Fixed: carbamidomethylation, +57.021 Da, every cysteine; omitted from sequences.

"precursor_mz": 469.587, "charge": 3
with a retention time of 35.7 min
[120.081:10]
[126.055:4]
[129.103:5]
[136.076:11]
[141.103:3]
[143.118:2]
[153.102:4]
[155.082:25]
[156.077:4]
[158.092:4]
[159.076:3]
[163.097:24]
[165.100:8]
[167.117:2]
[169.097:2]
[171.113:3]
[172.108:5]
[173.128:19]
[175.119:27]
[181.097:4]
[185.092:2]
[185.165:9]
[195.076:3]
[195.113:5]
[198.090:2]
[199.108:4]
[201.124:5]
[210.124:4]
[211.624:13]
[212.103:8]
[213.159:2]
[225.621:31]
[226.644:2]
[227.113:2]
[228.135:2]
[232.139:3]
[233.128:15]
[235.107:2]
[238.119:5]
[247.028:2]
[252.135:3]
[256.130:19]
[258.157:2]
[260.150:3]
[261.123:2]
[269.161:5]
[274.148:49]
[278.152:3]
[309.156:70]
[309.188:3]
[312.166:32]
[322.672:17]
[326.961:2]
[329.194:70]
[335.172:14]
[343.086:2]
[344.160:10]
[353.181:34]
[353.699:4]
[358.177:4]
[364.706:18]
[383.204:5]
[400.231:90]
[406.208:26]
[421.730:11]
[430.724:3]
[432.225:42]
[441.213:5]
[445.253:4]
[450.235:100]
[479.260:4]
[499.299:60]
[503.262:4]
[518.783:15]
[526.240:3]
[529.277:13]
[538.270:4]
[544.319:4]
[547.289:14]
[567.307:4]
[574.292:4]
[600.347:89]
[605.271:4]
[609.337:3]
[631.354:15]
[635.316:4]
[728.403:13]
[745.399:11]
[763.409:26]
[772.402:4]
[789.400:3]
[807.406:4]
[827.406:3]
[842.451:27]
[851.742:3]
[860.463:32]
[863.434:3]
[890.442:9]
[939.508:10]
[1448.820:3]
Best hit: PGTPPPPYTVAPGR (confidence 99%)
Elemental formula: C65H99N17O18; Intensity explained: 67%; Bonds covered: 12 of 13; Species: Homo sapiens; Order not fixed by the main ion series: P1-G2
Fragment assignments: 175.12 y1+; 232.14 y2+; 329.19 y3+; 165.10 y3++; 400.23 y4+; 499.30 y5+; 600.35 y6+; 763.41 y7+; 860.46 y8+; 479.26 y9++; 155.08 b2+; 256.13 b3+; 353.18 b4+; 450.24 b5+; 547.29 b6+; 807.41 b8+; 158.09 y1-NH3+; 312.17 y3-NH3+; 383.20 y4-NH3+; 745.40 y7-H2O+; 842.45 y8-H2O+; 421.73 y8-H2O++; 939.51 y9-H2O+; 518.78 y10-H2O++; 567.31 y11-H2O++; 238.12 b3-H2O+; 335.17 b4-H2O+; 432.23 b5-H2O+; 529.28 b6-H2O+; 789.40 b8-H2O+; 890.44 b9-H2O+; 228.14 a3+; 141.10 internal-AP-CO; 143.12 internal-VA-CO; 159.08 internal-GT; 167.12 internal-PP-CO; 169.10 internal-AP; 171.11 internal-VA; 173.13 internal-TV-CO; 181.10 internal-TP-H2O; 195.11 internal-PP; 199.11 internal-TP; 201.12 internal-TV; 233.13 internal-PY-CO; 261.12 internal-PY; 358.18 internal-PPY; 136.08 imm(Y)

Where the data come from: The sample material stems from Homo sapiens. Proteins were cut into peptides with trypsin. Precursors were fragmented using HCD.